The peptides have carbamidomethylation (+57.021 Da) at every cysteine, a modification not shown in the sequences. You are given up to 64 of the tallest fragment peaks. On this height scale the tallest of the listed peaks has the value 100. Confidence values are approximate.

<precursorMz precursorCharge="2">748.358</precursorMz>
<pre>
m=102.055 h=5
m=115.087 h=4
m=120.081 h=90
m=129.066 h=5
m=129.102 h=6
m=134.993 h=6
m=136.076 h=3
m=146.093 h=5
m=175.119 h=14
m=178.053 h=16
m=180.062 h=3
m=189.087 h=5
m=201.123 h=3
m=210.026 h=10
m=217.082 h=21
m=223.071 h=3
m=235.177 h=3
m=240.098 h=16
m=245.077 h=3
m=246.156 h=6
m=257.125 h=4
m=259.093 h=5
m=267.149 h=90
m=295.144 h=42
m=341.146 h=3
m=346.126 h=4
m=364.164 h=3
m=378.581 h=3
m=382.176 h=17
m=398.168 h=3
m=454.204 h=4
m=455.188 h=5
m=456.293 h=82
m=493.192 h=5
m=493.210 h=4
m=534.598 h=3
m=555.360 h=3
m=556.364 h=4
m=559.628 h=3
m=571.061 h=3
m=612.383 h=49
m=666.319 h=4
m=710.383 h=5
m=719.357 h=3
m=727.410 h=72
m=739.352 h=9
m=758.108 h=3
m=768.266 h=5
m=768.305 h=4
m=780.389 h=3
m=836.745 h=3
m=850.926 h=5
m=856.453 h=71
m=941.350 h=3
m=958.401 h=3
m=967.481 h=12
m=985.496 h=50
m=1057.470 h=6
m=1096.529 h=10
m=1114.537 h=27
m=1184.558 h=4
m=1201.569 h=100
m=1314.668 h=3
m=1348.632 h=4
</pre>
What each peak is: y1 = 175.119, y2 = 246.156, y4 = 456.293, y5 = 555.360, y6 = 612.383, y7 = 727.410, y8 = 856.453, y9 = 985.496, y10 = 1114.537, y11 = 1201.569, y12 = 1348.632, b2 = 295.144, b3 = 382.176, b8 = 941.350, y7-NH3 = 710.383, y9-H2O = 967.481, y10-H2O = 1096.529, b3-H2O = 364.164, b4-H2O = 493.210, a2 = 267.149, parent-H2O 2+ = 739.352, SE-CO internal = 189.087, SE internal = 217.082, EN(deam) internal = 245.077, EE internal = 259.093, SEE internal = 346.126, FSEE internal = 493.192, E immonium = 102.055, F immonium = 120.081
Peptide: FFSEEEN(deam)GVPIAR
Probability: 99%
Runners-up: none found
Molecular formula: C67H98N16O23
Calculated monoisotopic mass: 1494.6991 Da
Intensity explained: 83%
Bonds covered: 11 of 12
Protein's organism: Homo sapiens
Measured neutral mass: 1494.701 Da

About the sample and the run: organism=Homo sapiens. Sample details: strain: U2OS; material: cells; method: Q Exactive HF; fraction: F1. Digestion enzyme: trypsin. Fragmentation = HCD.